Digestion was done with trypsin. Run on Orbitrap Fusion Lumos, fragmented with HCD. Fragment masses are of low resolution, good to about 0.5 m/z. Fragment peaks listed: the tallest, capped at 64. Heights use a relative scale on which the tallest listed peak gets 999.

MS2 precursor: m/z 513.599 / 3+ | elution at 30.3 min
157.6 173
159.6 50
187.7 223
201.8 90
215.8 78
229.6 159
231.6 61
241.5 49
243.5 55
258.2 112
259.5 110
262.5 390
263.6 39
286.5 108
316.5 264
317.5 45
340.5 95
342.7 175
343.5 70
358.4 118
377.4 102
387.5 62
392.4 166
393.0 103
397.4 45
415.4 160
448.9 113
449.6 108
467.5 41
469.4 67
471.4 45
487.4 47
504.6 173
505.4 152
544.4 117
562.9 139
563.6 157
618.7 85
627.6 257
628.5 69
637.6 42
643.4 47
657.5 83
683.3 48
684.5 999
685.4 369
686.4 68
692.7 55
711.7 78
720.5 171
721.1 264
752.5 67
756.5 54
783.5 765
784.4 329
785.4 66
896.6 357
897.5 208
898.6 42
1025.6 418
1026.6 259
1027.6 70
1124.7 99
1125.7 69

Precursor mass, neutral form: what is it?
Take the m/z, subtract 1.00728, multiply what remains by 3, and you get 1537.775 Da.

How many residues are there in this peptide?
A total of 14 residues.

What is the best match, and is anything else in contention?
VGEEVEIVGIHDSR
Posterior probability: 0.99

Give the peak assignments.
ion	m/z
a3	258.2
y9^3+ or y6^2+	342.7
y3	377.4
y7^2+	392.4
b4	415.4
y8^2+	448.9
b10-H2O^2+ or y9-H2O^2+	504.6
y10^2+	562.9
y11-H2O^2+	618.7
y11^2+	627.6
b6	643.4
y6	684.5
y6 M+1	685.4
y13^2+	720.5
b7	756.5
y7	783.5
y7 M+1	784.4
y8	896.6
y8 M+1	897.5
y9 or b10	1025.6
y10	1124.7
y10 M+1	1125.7

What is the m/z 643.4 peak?
m/z 643.4: b6, the first 6 residues (VGEEVE), charge 1+.

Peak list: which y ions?
y3, y6, y7, y8, y10, y11 and y13.

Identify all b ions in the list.
b4, b6 and b7.

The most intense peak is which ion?
m/z 684.5 is identified as y6, representing the last 6 residues (GIHDSR), charge 1+.